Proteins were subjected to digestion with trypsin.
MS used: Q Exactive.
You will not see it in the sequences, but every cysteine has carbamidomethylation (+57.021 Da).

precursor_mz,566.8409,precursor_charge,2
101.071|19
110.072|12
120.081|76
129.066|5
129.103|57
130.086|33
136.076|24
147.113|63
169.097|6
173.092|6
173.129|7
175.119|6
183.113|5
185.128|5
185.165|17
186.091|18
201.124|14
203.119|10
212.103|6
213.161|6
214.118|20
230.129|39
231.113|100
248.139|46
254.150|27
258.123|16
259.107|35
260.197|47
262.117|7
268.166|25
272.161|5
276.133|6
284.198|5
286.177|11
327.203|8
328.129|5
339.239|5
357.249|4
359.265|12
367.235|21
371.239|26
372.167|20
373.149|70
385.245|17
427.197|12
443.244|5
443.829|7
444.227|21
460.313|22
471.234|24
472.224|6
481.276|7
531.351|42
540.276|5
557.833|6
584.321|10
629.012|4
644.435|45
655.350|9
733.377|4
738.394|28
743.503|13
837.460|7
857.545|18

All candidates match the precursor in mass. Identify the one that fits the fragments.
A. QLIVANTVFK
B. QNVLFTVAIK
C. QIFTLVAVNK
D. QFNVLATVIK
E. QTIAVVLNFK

It's D: QFNVLATVIK. b and y ions that find a matching peak: 1 for A, 3 for B, 1 for C, 9 for D and 1 for E.

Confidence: secure
Peak assignments:
y1: 147.113
y2: 260.197
y3: 359.265
y4: 460.313
y5: 531.351
y6: 644.435
y7: 743.503
y8: 857.545
b2: 276.133
y1-H2O: 129.103
y1-NH3: 130.086
b2-H2O: 258.123
b2-NH3: 259.107
b3-H2O: 372.167
b3-NH3: 373.149
b4-H2O: 471.234
b4-NH3: 472.224
b5-H2O: 584.321
b6-H2O: 655.350
a1: 101.071
a2: 248.139
precursor-H2O^2: 557.833
int(AT): 173.092
int(TV-CO): 173.129
int(TV-H2O): 183.113
int(LA): 185.128
int(VL-CO): 185.165
int(TV): 201.124
int(VL): 213.161
int(NV): 214.118
int(ATV-H2O): 254.150
int(FN): 262.117
int(LAT-H2O): 268.166
int(ATV): 272.161
int(VLA): 284.198
int(LAT): 286.177
int(NVL): 327.203
int(VLAT): 385.245
F immonium: 120.081